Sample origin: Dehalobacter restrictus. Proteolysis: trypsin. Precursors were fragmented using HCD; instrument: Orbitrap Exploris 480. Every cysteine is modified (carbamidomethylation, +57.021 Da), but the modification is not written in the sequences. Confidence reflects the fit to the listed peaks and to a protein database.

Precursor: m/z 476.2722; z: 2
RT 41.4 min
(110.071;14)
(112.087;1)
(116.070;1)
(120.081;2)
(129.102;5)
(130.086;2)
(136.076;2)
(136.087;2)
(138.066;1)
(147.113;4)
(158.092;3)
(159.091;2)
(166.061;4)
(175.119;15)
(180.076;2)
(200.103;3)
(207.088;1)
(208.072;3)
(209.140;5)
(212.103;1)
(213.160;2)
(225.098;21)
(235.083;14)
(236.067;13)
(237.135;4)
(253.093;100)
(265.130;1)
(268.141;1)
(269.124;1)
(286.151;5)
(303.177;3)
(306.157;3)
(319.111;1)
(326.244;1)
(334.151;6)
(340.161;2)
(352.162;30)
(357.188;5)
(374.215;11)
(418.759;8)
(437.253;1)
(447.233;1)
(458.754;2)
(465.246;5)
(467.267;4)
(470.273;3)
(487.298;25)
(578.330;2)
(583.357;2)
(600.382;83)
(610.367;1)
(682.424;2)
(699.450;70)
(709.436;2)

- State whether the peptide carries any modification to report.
  No modification to report.

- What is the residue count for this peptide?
  8 residues long.

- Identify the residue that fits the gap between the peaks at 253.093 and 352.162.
  Observed 99.069, residue mass 99.068, matched to valine (V).

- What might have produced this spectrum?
  DHVLLAQR, probability 99%

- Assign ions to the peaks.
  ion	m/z
imm. H	110.071
imm. R-NH3	112.087
y(1)-NH3	158.092
y(1)	175.119
AQ internal	200.103
HV-CO internal	209.140
VL internal	213.160
a(2)	225.098
b(2)-H2O	235.083
HV internal	237.135
b(2)	253.093
y(2)-NH3	286.151
y(2)	303.177
VLL internal	326.244
b(3)-H2O	334.151
b(3)	352.162
y(3)-NH3	357.188
y(3)	374.215
y(7)^2+	418.759
a(4)	437.253
b(4)-H2O	447.233
b(4)	465.246
parent-H2O^2+	467.267
y(4)-NH3	470.273
y(4)	487.298
b(5)	578.330
y(5)-NH3	583.357
y(5)	600.382
y(6)-NH3	682.424
y(6)	699.450

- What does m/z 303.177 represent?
  m/z 303.177 is y(2): the last 2 residues (QR), charge 1+.